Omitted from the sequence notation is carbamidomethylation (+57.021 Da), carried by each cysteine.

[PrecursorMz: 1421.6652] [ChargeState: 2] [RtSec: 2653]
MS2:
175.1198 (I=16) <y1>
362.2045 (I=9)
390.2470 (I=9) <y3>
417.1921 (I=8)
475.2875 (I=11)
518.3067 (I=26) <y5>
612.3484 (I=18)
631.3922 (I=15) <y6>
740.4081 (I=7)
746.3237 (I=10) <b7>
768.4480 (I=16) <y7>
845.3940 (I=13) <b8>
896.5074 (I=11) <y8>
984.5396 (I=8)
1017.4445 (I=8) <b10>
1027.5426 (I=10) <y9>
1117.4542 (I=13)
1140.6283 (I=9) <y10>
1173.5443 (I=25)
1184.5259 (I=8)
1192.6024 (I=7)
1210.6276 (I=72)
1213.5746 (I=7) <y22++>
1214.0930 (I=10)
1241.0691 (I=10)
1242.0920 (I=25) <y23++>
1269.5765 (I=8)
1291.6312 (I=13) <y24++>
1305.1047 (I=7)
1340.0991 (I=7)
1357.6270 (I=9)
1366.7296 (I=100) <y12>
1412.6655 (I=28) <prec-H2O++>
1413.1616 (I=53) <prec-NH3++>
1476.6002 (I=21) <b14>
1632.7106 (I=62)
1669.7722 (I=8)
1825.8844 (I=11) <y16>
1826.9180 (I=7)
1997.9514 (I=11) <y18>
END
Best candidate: MEVGPTMVGDEQSDPELMQHLGASKR
Probability correct: 99%
Modifications: none
Formula: C117H192N34O42S3
Error: +2.2 ppm
Organism: Homo sapiens
Measured neutral mass: 2841.316 Da

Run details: Origin (species): Homo sapiens. The proteins had been digested by trypsin. MS/MS fragmentation: HCD.